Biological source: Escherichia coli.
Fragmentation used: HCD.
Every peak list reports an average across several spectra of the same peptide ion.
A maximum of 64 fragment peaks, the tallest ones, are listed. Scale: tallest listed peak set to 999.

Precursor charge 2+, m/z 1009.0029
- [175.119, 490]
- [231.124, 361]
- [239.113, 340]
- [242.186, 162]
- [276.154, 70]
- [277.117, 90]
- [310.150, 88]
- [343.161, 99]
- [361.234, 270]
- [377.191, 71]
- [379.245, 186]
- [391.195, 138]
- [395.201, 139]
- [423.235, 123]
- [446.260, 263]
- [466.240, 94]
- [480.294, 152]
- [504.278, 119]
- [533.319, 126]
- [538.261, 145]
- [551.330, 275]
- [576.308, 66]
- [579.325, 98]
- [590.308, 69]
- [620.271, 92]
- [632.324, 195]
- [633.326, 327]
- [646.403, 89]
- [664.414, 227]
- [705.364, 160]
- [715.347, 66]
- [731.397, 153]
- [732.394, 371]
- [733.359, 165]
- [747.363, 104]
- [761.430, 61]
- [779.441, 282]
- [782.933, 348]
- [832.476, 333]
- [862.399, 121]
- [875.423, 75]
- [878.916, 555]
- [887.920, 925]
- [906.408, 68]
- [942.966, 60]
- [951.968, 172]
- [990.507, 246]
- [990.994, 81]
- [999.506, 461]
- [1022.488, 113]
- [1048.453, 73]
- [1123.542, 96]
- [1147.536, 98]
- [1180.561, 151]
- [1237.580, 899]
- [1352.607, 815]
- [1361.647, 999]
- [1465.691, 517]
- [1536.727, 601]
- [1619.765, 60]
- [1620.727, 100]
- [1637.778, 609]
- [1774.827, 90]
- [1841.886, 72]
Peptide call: IKHTAIDGGTFQN[Deamidated]EITDR
Certainty: 98%
Competing matches: none in contention
Mods: deamidation on N13 | Monoisotopic mass: 2015.9912 Da | From protein: Alkyl hydroperoxide reductase subunit F (ahpF, P35340) | Location: 149-166 | Residues the ladder does not order: I1-K2, G8-N13, T16-D17
Ion assignments:
y1 175.119
b2 242.186
b3-H2O 361.234
b3 379.245
y3 391.195
b4 480.294
y4 504.278
b5-H2O 533.319
b5 551.330
y5 633.326
b6-H2O 646.403
b6 664.414
b7-H2O 761.430
b7 779.441